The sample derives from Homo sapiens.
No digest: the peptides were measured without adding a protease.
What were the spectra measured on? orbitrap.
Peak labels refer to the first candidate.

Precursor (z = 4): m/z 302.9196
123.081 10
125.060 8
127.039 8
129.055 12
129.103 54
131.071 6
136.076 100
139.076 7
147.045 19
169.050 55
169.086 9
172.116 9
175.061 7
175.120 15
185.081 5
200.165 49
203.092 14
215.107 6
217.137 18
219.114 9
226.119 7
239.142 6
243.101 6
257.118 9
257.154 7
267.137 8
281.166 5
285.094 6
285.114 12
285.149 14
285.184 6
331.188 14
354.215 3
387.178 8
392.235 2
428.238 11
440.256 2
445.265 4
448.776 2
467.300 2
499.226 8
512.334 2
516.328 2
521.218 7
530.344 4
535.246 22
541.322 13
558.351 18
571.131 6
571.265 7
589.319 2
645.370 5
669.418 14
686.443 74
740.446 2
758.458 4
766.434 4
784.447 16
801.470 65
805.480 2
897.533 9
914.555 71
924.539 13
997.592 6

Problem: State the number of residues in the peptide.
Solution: It has 9 residues.

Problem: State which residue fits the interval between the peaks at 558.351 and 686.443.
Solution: Gap: 128.092 | Match: lysine (K) | Residue mass: 128.095

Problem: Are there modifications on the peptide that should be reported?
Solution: None.

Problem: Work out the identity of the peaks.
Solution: 175.120 y_1 +R; 445.265 y_3 +NR; 558.351 y_4 +I; 686.443 y_5 +K; 801.470 y_6 +D; 914.555 y_7 +L; 428.238 y_3-NH3; 541.322 y_4-NH3; 669.418 y_5-NH3; 784.447 y_6-NH3; 392.235 y_6-H2O++; 897.533 y_7-NH3; 448.776 y_7-H2O++; 512.334 int(KINR); 136.076 immonium Y

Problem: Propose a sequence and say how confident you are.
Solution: YMLDKINRR, probability 0.99

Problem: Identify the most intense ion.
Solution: At m/z 136.076: immonium Y, corresponding to the immonium ion of tyrosine.

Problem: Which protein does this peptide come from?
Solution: Translocating chain-associated membrane protein 1 (TRAM1, Q15629), residues 100 to 108.

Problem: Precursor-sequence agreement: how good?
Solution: The m/z calculates to 302.9197, so the error is -0.2 ppm.

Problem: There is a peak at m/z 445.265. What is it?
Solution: m/z 445.265 = y_3; the last 3 residues (NRR), charge 1+.